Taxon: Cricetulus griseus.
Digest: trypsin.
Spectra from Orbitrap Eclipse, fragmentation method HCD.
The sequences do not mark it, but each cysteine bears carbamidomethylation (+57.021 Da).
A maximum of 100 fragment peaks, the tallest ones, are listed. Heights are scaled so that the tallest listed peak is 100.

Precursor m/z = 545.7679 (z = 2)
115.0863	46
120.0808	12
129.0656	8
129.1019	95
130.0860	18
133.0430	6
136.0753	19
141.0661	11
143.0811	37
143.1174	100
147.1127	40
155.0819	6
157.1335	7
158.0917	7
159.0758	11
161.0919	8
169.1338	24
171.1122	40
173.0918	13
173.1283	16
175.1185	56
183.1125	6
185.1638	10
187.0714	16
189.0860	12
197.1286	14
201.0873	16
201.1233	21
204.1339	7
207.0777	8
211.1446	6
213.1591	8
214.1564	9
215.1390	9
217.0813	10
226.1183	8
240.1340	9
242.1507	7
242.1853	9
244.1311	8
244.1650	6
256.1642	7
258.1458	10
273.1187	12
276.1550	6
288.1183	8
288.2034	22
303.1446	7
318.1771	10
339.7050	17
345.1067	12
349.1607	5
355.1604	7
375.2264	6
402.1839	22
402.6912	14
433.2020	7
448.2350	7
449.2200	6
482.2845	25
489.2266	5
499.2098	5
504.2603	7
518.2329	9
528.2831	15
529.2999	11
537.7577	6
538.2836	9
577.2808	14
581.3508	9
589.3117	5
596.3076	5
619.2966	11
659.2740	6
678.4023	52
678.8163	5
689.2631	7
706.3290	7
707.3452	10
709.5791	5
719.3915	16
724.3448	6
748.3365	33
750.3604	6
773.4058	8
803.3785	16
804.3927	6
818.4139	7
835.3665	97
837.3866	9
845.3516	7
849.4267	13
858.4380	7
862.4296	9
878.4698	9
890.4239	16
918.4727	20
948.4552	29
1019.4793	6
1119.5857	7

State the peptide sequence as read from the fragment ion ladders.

The precursor at m/z 545.7679 with charge 2+ has a neutral mass of 1089.521 Da.

y series, reading in from the C-terminus, initial value water plus a proton (19.018):
y1 147.1127: +128.0949 = K
y2 276.1550: +129.0423 = E
y3 375.2264: +99.0714 = V
y4 504.2603: +129.0339 = E
y5 619.2966: +115.0363 = D
y6 748.3365: +129.0399 = E
y7 835.3665: +87.0300 = S
y8 948.4552: +113.0887 = L/I
y9 1019.4793: +71.0241 = A
The gap from the last y ion to the whole peptide (MH+) is 71.05, which corresponds to A

b ions in order from the N-terminus, measured from a proton (1.007):
b2 143.0811: +142.0738 = a gap consistent with A + A
b3 256.1642: +113.0831 = L/I

The assignment is AALSEDEVEK, and calculation gives its mass as 1089.519 Da. The mass differences alone cannot distinguish L from I.

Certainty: 99%
What each peak is: y7 at 835.3665; y1-H2O at 129.1019; a2 at 115.0863; y1 at 147.1127; b2 at 143.0811; y6 at 748.3365; y8 at 948.4552; y1-NH3 at 130.0860; y5 at 619.2966; y2-H2O at 258.1458; b3 at 256.1642; y4 at 504.2603; y3 at 375.2264; y2 at 276.1550; y9 at 1019.4793